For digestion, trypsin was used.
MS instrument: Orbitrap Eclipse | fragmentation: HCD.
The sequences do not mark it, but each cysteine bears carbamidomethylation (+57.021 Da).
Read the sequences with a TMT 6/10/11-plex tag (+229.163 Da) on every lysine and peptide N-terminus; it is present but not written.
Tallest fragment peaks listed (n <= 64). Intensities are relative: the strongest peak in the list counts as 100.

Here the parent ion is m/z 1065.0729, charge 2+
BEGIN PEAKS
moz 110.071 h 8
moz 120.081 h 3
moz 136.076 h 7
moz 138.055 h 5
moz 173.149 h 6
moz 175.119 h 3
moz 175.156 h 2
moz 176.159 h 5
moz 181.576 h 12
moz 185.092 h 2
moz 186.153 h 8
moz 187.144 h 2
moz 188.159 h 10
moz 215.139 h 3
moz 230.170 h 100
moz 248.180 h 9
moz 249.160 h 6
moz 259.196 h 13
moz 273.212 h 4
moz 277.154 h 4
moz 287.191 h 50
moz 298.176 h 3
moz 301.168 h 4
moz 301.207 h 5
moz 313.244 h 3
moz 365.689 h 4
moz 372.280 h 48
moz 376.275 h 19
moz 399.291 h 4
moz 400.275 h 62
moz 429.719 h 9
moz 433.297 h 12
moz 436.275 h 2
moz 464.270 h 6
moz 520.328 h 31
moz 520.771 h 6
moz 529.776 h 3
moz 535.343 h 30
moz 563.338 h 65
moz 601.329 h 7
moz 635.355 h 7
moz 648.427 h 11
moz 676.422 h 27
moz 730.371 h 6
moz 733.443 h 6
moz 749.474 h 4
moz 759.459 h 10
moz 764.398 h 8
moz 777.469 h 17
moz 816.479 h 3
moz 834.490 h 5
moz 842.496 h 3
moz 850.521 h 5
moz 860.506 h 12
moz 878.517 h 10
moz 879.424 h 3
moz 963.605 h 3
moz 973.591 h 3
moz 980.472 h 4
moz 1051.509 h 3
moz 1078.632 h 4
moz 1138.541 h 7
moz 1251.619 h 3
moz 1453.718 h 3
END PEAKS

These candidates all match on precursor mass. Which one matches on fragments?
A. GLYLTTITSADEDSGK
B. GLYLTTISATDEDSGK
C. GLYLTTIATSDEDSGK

Candidate B, GLYLTTISATDEDSGK. Ion types: b and y; matched: 15 for A, 18 for B and 15 for C.

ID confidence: near certain
Identified fragments: immonium Y 136.076, internal LT-CO 187.144, internal LT 215.139, tag ion 230.170, internal LY-CO 249.160, a1 259.196, internal LY 277.154, b1 287.191, a2 372.280, y1 376.275, b2 400.275, y2 433.297, y3 520.328, a3 535.343, b3 563.338, y4 635.355, a4 648.427, b4 676.422, a5 749.474, b5-H2O 759.459, y5 764.398, b5 777.469, a6 850.521, b6-H2O 860.506, b6 878.517, y6 879.424, b7-H2O 973.591, y7 980.472, y8 1051.509, b8 1078.632, y9 1138.541, y10 1251.619, y12 1453.718